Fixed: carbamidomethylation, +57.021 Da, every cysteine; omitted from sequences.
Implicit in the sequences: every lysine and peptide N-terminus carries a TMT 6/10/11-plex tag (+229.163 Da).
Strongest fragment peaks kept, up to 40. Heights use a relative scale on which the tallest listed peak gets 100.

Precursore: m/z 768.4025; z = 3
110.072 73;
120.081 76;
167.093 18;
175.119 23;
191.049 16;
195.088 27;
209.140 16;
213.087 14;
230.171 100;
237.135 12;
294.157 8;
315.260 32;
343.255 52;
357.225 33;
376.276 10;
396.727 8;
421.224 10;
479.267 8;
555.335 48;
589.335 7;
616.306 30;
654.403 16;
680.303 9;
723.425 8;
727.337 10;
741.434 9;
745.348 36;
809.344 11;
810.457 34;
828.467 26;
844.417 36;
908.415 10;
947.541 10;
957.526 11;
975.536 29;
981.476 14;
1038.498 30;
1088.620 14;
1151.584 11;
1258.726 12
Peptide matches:
- IPDVSSFLLGHVEGSDM[Oxidation]VR, very strong
Theoretical neutral mass: 2302.1830 Da | Precursor mass error: +1.1 ppm | Backbone bonds with an ion: 13 of 18 | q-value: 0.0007 | Protein: Protein O-mannose kinase (Pomk, Q3TUA9) | Measured neutral mass: 2302.186 Da | Residues the ladder does not order: P2-D3, L9-G10, G14-D16, M17-V18
Fragment matches: 175.119: y1; 421.224: y3; 680.303: y6; 809.344: y7; 908.415: y8; 343.255: b1; 555.335: b3; 654.403: b4; 741.434: b5; 828.467: b6; 975.536: b7; 1088.620: b8; 1258.726: b10; 357.225: y3-CH4SO; 616.306: y6-CH4SO; 745.348: y7-CH4SO; 844.417: y8-CH4SO; 981.476: y9-CH4SO; 1038.498: y10-CH4SO; 1151.584: y11-CH4SO; 723.425: b5-H2O; 810.457: b6-H2O; 957.526: b7-H2O; 315.260: a1; 947.541: a7; 167.093: int. GH-CO; 195.088: int. GH; 209.140: int. HV-CO; 213.087: int. PD; 237.135: int. HV; 294.157: int. GHV; 110.072: imm H; 120.081: imm F; 230.171: tag ion

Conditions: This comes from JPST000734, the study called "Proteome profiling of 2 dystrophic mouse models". The sample analysed here came from Mus musculus. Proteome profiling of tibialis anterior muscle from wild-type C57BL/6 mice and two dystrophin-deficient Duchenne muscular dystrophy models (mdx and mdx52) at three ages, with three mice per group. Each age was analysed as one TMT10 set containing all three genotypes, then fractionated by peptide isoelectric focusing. Proteolytic enzyme: trypsin. Data were collected with HCD fragmentation on Q Exactive.